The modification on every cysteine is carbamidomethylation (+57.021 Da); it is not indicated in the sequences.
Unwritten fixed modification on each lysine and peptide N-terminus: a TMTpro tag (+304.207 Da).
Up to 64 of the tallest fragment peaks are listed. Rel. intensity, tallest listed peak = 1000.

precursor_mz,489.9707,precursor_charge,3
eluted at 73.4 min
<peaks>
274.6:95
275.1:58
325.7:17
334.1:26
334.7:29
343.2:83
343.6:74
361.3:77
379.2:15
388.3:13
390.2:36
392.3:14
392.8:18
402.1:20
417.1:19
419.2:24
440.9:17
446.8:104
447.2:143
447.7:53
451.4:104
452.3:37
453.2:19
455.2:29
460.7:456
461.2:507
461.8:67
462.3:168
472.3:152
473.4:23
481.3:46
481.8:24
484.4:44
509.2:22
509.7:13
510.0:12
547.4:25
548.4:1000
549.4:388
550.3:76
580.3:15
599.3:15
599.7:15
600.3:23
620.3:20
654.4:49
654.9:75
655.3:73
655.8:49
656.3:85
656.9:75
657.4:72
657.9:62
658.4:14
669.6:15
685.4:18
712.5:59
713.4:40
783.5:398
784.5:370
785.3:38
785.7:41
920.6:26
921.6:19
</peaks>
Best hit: FFLAHPK
Estimated confidence: 99%
Mods: only the fixed ones | Calculated mass: 1466.8895 Da | Precursor mass error: +0.5 ppm | Share of listed intensity explained: 46% | Bond coverage: 4 of 6 | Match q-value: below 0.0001 | Species: Streptomyces formicae
Assignments: 274.6 [y2(2+)]; 343.2 [y3(2+)]; 451.4 [y1]; 461.2 [b5(2+)]; 548.4 [y2]; 549.4 [y2 M+1]; 712.5 [b3]; 783.5 [b4]; 920.6 [b5]; 921.6 [b5 M+1]

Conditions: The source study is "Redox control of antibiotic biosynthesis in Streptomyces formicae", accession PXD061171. In terms of species, the sample is from Streptomyces formicae. Recorded for this sample: material: whole-cell biomass; medium: SFM agar; time: 5 days growth. Protease used: trypsin. The spectra come from Orbitrap Eclipse, and fragmentation was by CID. MS2 resolution: low (0.5 m/z tolerance).